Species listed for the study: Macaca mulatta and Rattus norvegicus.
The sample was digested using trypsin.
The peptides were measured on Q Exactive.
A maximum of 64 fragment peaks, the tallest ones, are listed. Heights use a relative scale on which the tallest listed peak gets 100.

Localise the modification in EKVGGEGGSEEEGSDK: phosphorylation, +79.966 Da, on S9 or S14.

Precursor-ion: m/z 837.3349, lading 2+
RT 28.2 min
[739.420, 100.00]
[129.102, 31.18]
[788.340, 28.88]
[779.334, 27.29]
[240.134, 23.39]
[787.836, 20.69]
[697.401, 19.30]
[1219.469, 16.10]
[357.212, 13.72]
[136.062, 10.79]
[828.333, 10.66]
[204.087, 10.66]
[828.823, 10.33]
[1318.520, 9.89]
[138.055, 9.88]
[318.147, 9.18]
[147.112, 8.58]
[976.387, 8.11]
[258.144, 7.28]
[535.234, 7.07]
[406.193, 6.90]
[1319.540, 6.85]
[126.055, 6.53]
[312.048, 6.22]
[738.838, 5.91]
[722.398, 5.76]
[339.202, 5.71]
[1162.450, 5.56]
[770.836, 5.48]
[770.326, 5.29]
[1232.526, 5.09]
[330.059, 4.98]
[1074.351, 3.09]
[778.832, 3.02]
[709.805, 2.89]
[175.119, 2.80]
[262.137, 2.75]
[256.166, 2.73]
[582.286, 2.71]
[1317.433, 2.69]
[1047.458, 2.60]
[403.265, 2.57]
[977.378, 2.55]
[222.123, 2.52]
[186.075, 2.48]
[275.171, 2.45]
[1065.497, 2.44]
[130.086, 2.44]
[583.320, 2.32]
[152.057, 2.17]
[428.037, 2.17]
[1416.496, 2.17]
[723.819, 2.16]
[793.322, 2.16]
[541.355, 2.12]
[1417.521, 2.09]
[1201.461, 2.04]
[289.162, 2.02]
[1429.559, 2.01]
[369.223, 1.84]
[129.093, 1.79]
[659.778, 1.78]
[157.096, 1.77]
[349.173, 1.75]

On the basis of y4 at 406.193, y5 at 535.234 and y7 at 793.322, the site that fits is S9, not S14. The modification is on S9: EKVGGEGGS[+79.9663]EEEGSDK.

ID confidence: 99%
Fragment assignments: y1-H2O (129.10) | y1-NH3 (130.09) | y1 (147.11) | b2-H2O (240.13) | b2 (258.14) | y2 (262.14) | b3-H2O (339.20) | y3 (349.17) | b3 (357.21) | y4 (406.19) | y5 (535.23) | b6-H2O (582.29) | y14-H3PO4++ (659.78) | y15-H3PO4++ (723.82) | p-H3PO4++ (788.34) | y7 (793.32) | p-H2O++ (828.33) | p-NH3++ (828.82) | y10-H3PO4 (976.39) | y10 (1074.35) | y12-H3PO4 (1162.45) | y13-H3PO4 (1219.47) | y13 (1317.43) | y14-H3PO4 (1318.52) | y14 (1416.50) | b15-H3PO4 (1429.56)